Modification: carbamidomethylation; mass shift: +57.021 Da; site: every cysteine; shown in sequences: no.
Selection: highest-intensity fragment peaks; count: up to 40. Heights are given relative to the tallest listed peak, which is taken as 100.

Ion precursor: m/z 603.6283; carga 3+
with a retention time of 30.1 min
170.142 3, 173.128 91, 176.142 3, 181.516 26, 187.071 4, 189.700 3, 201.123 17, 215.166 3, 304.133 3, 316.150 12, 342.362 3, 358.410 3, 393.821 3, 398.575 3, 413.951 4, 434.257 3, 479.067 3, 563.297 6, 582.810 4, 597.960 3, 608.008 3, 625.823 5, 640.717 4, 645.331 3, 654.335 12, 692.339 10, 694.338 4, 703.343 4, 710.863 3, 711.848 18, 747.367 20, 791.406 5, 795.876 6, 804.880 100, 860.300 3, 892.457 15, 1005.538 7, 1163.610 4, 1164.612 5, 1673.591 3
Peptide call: SIDADGSGTITVEEMRK
Estimated probability: 99%
Elemental formula: C73H125N21O30S; Precursor mass error: +0.5 ppm; Backbone bonds with an ion: 12 of 16; Protein match: Calcium-dependent protein kinase (CrCDPK1, A8IHF4); Neutral mass: 1807.863 Da; Order not shown by the fragments: S1-I2, G8-T9, M15-K17
Peak annotations: 173.128: a2; 187.071: int(DA); 201.123: b2; 316.150: b3; 434.257: y3; 563.297: y4; 625.823: y11²⁺; 645.331: y12-H2O²⁺; 654.335: y12²⁺; 692.339: y5; 711.848: y13²⁺; 747.367: y14²⁺; 791.406: y6; 795.876: y15-H2O²⁺; 804.880: y15²⁺; 892.457: y7; 1005.538: y8; 1163.610: y10; 1164.612: y10 13C

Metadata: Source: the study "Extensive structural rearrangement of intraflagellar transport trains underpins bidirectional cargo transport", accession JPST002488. The sample under study is from Chlamydomonas reinhardtii. The proteins underwent trypsin digestion. The instrument was Orbitrap Eclipse.